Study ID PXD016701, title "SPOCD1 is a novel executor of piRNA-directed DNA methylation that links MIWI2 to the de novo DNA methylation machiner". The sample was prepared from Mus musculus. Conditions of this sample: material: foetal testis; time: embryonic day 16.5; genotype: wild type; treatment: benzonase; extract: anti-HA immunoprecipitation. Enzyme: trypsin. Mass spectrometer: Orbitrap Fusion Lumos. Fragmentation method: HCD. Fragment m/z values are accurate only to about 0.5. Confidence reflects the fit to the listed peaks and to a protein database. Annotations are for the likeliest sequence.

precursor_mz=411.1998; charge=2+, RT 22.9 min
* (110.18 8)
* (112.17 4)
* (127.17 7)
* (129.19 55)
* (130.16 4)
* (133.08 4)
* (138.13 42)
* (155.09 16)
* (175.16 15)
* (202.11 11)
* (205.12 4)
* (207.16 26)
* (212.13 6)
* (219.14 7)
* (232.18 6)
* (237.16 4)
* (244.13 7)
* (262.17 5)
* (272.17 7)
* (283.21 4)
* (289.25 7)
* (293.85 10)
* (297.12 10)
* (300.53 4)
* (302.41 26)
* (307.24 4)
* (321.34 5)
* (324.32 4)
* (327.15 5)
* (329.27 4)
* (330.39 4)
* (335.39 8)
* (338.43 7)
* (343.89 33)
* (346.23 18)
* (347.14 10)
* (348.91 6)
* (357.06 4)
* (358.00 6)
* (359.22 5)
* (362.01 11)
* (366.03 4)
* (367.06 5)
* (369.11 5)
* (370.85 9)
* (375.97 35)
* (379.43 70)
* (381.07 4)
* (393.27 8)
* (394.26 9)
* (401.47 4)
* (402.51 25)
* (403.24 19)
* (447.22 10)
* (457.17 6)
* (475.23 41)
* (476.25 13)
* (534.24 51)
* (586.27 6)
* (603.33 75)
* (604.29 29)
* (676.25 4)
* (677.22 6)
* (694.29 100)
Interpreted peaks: y1 +R 175.16; y2 +G 232.18; y3 +N 346.23; y4 +E 475.23; y5 +K 603.33; y5^2 302.41; y6^2 +M[+15.9949] 375.97; b2 +AM[+15.9949] 219.14; b4 +KE 476.25; y4-18 457.17; y5-17 586.27; b2-17 202.11; parent-18^2 402.51; y5+i 604.29
Plausible peptides:
1) AM[+15.9949]KENGR [confident, 99%]
PTMs: oxidation on M2 | Intensity explained: 32% | Bond coverage: 6 of 6 | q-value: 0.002 | Measured neutral mass: 820.385 Da | Order not shown by the fragments: none